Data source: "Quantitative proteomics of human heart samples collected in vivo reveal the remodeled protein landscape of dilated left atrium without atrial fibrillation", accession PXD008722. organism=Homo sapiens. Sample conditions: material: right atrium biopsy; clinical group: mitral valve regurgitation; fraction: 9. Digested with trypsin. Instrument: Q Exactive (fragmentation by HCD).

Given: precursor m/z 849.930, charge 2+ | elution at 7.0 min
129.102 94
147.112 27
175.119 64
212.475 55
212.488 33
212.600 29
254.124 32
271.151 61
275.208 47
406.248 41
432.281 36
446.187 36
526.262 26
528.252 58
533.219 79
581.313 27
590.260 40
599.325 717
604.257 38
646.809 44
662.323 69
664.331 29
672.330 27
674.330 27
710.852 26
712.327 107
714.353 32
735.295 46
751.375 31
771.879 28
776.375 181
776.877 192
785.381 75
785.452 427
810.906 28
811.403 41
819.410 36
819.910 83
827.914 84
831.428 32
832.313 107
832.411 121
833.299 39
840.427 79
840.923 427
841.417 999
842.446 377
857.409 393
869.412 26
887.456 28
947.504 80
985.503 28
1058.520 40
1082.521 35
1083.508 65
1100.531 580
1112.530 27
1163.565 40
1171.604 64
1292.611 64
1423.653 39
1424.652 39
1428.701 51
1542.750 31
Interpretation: NRQEITDKDHTVSR [98%]
Modifications: none; Molecular formula: C68H115N25O26; Calculated mass: 1697.8445 Da; Share of listed intensity explained: 58%; Backbone bonds with an ion: 7 of 13; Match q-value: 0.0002; Protein: Rho-associated protein kinase 1 (ROCK1, Q13464); Residues: 927-940
Peak assignments:
129.102 94 ?
147.112 27 ?
175.119 64 y1
212.475 55 ?
212.488 33 ?
212.600 29 ?
254.124 32 b2-NH3
271.151 61 b2
275.208 47 ?
406.248 41 ?
432.281 36 ?
446.187 36 ?
526.262 26 ?
528.252 58 b4
533.219 79 ?
581.313 27 y5-H2O
590.260 40 ?
599.325 717 y5
604.257 38 ?
646.809 44 ?
662.323 69 ?
664.331 29 ?
672.330 27 ?
674.330 27 ?
710.852 26 ?
712.327 107 ?
714.353 32 y6
735.295 46 ?
751.375 31 ?
771.879 28 ?
776.375 181 ?
776.877 192 ?
785.381 75 ?
785.452 427 ?
810.906 28 ?
811.403 41 ?
819.410 36 ?
819.910 83 ?
827.914 84 ?
831.428 32 ?
832.313 107 ?
832.411 121 ?
833.299 39 ?
840.427 79 ?
840.923 427 parent-H2O²⁺
841.417 999 parent-NH3²⁺
842.446 377 y7
857.409 393 b7
869.412 26 ?
887.456 28 ?
947.504 80 ?
985.503 28 b8
1058.520 40 y9
1082.521 35 b9-H2O
1083.508 65 b9-NH3
1100.531 580 b9
1112.530 27 ?
1163.565 40 ?
1171.604 64 y10
1292.611 64 ?
1423.653 39 ?
1424.652 39 ?
1428.701 51 y12
1542.750 31 ?